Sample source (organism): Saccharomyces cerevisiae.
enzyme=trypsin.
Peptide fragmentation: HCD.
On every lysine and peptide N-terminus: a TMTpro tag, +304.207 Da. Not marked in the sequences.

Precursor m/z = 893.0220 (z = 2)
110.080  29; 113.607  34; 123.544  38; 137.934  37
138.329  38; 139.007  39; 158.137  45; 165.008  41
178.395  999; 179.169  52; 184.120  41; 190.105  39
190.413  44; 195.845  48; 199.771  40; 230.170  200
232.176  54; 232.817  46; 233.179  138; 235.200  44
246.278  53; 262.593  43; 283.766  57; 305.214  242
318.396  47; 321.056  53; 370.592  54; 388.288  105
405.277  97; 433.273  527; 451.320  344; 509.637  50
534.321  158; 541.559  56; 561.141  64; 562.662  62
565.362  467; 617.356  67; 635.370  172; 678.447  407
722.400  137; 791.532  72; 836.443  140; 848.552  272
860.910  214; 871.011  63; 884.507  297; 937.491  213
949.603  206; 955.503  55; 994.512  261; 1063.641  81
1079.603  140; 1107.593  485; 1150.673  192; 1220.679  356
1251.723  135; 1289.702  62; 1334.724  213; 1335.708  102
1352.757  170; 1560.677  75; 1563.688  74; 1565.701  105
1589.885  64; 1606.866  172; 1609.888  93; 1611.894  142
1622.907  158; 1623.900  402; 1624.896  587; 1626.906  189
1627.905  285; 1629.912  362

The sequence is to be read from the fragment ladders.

With a charge of 2+, the precursor at m/z 893.0220 amounts to 1784.029 Da as a neutral molecule.

y ions: C-terminus first, starting mass water plus a proton (19.018):
y1 451.320: +432.302 = K(+304.21)
y2 565.362: +114.042 = N
y3 678.447: +113.085 = L/I
y4 791.532: +113.085 = L/I
y5 848.552: +57.020 = G
y6 949.603: +101.051 = T
y7 1063.641: +114.038 = N
y8 1150.673: +87.032 = S
y9 1251.723: +101.050 = T
Difference between MH+ and the last y ion: 533.31 = a mass that would fit Q + T, after taking off the terminal +304.21

b ions, from the N-terminus, starting at a proton (1.007):
b1 433.273: +432.266 = Q with the terminal +304.21
b2 534.321: +101.048 = T
b3 635.370: +101.049 = T
b4 722.400: +87.030 = S
b5 836.443: +114.043 = N
b6 937.491: +101.048 = T
b7 994.512: +57.021 = G
b8 1107.593: +113.081 = L/I
b9 1220.679: +113.086 = L/I
b10 1334.724: +114.045 = N
Last b -> MH+ - H2O (whole peptide): 432.30 = K(+304.21)

QTTSNTGLLNK is the matched peptide, and its calculated mass is 1784.029 Da. Telling L from I takes more than these masses.

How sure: 0.99
Ion assignments: 451.320 [y1], 565.362 [y2], 678.447 [y3], 791.532 [y4], 848.552 [y5], 949.603 [y6], 1063.641 [y7], 1150.673 [y8], 1251.723 [y9], 433.273 [b1], 534.321 [b2], 635.370 [b3], 722.400 [b4], 836.443 [b5], 937.491 [b6], 994.512 [b7], 1107.593 [b8], 1220.679 [b9], 1334.724 [b10], 617.356 [b3-H2O], 405.277 [a1], 1079.603 [a8], 884.507 [prec-NH3²⁺], 305.214 [intact tag]